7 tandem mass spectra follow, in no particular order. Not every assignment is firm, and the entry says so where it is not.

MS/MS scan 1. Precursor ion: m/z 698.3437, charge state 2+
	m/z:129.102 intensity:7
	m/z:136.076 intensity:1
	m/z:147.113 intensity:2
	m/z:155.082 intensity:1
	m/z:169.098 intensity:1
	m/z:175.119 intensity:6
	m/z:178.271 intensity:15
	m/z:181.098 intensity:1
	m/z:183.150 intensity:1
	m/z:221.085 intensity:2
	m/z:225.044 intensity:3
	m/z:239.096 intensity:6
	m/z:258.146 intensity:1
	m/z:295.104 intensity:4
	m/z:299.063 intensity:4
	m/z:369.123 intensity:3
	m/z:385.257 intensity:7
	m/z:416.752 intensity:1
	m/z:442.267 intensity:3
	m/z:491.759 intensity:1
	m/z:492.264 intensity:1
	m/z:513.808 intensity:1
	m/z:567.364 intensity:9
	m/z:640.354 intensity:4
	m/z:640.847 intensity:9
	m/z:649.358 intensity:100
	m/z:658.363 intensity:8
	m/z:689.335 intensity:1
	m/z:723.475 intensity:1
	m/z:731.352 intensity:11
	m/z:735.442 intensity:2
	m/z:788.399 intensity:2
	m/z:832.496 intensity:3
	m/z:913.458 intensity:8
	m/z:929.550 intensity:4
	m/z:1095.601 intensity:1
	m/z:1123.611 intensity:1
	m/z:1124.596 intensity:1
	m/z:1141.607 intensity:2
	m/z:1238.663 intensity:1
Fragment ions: no ion series assigned
Best hit: unassigned

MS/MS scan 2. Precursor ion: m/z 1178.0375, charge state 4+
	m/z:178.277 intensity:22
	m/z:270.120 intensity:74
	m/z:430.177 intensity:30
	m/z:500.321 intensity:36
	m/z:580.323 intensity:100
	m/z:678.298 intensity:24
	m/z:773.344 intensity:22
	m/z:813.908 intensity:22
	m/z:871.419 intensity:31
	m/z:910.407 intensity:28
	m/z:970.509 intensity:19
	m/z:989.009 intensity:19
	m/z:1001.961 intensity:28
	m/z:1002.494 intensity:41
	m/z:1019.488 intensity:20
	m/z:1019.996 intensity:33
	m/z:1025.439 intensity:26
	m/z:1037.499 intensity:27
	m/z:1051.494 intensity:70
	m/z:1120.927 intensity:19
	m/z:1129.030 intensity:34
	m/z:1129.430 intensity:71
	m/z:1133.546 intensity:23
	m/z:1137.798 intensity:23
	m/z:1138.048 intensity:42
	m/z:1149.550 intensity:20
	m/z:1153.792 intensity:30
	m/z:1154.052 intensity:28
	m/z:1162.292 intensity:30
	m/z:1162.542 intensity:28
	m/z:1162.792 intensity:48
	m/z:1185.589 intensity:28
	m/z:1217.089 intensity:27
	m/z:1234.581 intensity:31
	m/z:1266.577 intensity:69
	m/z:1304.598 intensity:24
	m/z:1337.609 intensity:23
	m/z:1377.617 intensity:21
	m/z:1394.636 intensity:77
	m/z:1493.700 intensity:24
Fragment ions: no ion series assigned
Best hit: none found

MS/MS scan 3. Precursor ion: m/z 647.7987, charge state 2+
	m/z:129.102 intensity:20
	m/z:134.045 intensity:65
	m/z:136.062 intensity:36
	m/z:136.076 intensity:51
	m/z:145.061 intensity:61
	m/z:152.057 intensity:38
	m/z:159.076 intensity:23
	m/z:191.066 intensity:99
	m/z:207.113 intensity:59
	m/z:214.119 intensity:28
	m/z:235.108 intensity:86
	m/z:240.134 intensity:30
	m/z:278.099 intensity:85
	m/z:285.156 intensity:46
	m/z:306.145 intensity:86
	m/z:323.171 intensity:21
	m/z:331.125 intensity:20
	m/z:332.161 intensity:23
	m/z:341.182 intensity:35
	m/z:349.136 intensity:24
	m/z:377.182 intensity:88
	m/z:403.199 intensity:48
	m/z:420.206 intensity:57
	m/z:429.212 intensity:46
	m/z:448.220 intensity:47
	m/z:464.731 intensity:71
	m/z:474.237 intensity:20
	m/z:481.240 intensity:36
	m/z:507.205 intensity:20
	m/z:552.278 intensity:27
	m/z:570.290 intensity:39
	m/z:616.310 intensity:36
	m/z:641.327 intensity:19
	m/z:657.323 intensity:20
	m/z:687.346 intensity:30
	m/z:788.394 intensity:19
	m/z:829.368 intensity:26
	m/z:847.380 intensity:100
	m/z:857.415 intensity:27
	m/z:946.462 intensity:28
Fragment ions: no ion series assigned
Best hit: no reliable match

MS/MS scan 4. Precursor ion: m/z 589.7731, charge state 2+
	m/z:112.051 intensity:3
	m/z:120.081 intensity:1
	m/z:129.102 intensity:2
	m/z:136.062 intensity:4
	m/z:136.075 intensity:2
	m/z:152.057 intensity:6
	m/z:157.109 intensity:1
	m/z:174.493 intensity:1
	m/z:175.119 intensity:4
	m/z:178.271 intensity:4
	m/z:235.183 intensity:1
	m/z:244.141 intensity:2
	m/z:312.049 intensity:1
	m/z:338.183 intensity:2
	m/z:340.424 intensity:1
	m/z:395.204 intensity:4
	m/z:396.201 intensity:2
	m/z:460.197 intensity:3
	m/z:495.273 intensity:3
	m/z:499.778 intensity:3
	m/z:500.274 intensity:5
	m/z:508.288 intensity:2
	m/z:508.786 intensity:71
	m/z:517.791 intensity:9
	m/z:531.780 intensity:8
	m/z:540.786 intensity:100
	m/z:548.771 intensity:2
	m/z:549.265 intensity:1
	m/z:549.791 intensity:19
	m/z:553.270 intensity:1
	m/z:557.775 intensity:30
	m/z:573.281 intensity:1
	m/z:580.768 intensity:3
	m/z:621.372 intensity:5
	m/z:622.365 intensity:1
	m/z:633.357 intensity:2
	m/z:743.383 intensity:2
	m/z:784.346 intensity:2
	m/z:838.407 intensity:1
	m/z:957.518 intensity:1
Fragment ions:
| m/z | ion |
|---|---|
| 175.119 | y1 |
| 338.183 | y2 |
| 395.204 | y3 |
| 508.288 | y4 |
| 621.372 | y5 |
| 244.141 | b2 |
| 784.346 | b6 |
| 157.109 | y1-H2O |
| 460.197 | b4-H3PO4 |
| 573.281 | b5-H3PO4 |
| 743.383 | b7-H3PO4 |
| 540.786 | parent-H3PO4 2+ |
| 557.775 | parent-CH4SO 2+ |
| 580.768 | parent-H2O 2+ |
| 136.075 | Imm-Y |
| 396.201 | y3 isotope |
| 622.365 | y5 isotope |
Best hit: RSM(ox)S(ph)LLGYR, 90%; alternatively RS(ph)M(ox)SLLGYR, 10%
These differ only in where the modification sits.
Mass error: +0.1 ppm | Matched intensity: 52% | Cleavages seen: 6 of 8 | Order not shown by the fragments: R1-S2, M3-S4

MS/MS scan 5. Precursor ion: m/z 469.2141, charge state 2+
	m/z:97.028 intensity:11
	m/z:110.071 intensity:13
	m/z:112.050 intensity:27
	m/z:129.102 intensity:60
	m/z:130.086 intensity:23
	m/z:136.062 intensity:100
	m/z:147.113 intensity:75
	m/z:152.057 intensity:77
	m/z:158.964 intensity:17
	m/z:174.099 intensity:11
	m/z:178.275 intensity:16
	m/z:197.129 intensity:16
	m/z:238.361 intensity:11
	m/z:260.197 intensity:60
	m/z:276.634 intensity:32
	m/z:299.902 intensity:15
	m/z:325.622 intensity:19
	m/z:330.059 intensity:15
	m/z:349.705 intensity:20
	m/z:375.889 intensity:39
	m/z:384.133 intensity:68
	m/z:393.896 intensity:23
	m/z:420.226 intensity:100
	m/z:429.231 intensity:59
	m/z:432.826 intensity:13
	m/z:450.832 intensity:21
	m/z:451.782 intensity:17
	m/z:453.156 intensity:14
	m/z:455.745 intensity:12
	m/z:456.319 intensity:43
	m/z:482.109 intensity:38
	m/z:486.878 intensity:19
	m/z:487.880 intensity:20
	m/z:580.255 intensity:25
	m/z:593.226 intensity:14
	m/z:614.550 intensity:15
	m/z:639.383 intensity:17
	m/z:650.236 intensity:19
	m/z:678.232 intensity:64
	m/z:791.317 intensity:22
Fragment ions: no ion series assigned
Best hit: not identified

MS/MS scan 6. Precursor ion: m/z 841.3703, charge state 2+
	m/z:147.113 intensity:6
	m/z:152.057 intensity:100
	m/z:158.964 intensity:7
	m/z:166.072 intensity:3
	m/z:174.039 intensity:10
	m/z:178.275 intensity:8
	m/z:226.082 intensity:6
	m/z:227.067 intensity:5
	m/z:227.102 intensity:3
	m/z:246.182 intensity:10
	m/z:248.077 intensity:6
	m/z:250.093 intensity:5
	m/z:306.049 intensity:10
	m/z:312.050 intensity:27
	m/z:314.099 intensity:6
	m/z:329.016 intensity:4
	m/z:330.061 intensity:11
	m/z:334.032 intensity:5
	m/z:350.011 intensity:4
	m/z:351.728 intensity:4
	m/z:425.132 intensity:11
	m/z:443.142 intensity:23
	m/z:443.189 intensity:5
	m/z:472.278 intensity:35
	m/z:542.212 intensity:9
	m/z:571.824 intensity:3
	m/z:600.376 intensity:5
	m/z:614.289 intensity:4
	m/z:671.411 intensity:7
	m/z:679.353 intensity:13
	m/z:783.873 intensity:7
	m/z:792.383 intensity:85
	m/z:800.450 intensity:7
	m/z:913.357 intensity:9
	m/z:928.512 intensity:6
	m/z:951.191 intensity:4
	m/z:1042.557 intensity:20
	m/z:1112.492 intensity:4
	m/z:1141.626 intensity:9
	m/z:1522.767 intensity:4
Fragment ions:
| m/z | ion |
|---|---|
| 147.113 | y1 |
| 246.182 | y2 |
| 472.278 | y4 |
| 600.376 | y5 |
| 671.411 | y6 |
| 800.450 | y7 |
| 928.512 | y8 |
| 1042.557 | y9 |
| 1141.626 | y10 |
| 679.353 | y12 2+ |
| 227.067 | b2-H3PO4 |
| 314.099 | b3-H3PO4 |
| 443.142 | b4-H3PO4 |
| 542.212 | b5-H3PO4 |
| 913.357 | b8-H3PO4 |
| 1112.492 | b10-H3PO4 |
| 792.383 | parent-H3PO4 2+ |
| 227.102 | int PE |
| 443.189 | int NQEA |
Best hit: (ac)-S(ph)DSEVNQEAKPEVK, 98%
Mass error: +1.0 ppm | Matched intensity: 52% | Cleavages seen: 10 of 13 | Order not shown by the fragments: S1-D2, S3-E4, P11-E12

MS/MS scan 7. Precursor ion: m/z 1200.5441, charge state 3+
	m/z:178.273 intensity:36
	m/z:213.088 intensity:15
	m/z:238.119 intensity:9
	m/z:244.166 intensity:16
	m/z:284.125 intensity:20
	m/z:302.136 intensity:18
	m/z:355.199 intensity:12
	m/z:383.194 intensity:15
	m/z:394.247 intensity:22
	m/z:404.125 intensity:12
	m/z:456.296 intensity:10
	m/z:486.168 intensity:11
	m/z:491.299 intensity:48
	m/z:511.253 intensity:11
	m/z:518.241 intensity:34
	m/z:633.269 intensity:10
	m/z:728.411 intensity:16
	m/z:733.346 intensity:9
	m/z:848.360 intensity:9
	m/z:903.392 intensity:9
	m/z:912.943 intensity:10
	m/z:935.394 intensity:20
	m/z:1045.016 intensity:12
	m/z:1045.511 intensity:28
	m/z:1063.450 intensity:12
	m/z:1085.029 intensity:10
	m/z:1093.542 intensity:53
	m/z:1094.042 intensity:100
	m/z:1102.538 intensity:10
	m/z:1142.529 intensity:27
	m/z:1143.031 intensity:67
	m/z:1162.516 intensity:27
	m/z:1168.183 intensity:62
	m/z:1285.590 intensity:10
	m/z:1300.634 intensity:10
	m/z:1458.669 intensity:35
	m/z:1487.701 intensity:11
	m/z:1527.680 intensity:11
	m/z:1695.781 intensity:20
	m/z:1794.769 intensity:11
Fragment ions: no ion series assigned
Best hit: unassigned

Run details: Species in the dataset: Saccharomyces cerevisiae and Homo sapiens. The instrument was Orbitrap Fusion Lumos.